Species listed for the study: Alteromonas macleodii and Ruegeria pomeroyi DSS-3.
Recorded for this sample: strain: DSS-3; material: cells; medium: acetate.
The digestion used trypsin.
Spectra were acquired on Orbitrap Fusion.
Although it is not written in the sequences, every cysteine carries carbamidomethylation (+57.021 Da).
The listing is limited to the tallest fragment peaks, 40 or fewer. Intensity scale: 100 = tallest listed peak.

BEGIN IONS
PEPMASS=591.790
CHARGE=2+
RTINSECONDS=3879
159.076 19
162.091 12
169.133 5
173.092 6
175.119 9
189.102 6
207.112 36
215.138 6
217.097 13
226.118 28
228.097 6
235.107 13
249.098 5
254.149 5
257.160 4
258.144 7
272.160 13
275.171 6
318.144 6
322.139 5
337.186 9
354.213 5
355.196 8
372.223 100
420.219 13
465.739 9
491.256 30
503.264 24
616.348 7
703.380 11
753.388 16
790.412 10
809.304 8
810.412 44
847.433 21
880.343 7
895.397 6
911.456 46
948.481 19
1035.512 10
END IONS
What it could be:
1) FSTGSSIMPQK, good
Modifications: none; Cleavages seen: 9 of 10; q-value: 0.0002; Protein's organism: Ruegeria pomeroyi; Precursor neutral mass: 1181.565 Da
Explained peaks: 275.171: y2 | 372.223: y3 | 503.264: y4 | 616.348: y5 | 703.380: y6 | 790.412: y7 | 847.433: y8 | 948.481: y9 | 1035.512: y10 | 235.107: b2 | 257.160: y2-H2O | 258.144: y2-NH3 | 354.213: y3-H2O | 355.196: y3-NH3 | 465.739: y9-H2O 2+ | 217.097: b2-H2O | 318.144: b3-H2O | 207.112: a2 | 159.076: TG internal | 226.118: PQ internal